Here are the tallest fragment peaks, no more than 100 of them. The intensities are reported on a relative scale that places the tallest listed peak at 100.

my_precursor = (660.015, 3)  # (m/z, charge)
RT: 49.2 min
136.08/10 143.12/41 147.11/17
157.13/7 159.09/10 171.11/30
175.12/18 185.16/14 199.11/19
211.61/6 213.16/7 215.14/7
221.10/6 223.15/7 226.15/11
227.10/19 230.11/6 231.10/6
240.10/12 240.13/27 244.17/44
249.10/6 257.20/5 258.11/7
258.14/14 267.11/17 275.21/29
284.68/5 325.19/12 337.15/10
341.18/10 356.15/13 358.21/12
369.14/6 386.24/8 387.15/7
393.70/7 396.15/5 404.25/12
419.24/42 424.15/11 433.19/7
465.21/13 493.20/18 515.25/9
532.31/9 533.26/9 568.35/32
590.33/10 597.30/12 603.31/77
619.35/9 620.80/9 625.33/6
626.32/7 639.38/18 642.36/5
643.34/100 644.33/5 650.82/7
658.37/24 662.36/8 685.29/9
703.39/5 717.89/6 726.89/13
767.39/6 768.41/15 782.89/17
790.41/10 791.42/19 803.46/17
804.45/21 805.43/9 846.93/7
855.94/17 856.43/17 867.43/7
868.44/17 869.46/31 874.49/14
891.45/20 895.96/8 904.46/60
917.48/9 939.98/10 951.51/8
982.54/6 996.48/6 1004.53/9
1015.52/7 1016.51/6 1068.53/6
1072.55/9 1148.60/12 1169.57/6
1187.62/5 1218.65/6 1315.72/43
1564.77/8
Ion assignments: none made
First choice: unidentified
Precursor neutral mass: 1977.023 Da

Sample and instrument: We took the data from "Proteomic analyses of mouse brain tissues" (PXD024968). The biological source of the sample is Mus musculus. Digest: trypsin. MS/MS on Q Exactive HF, fragmentation by HCD.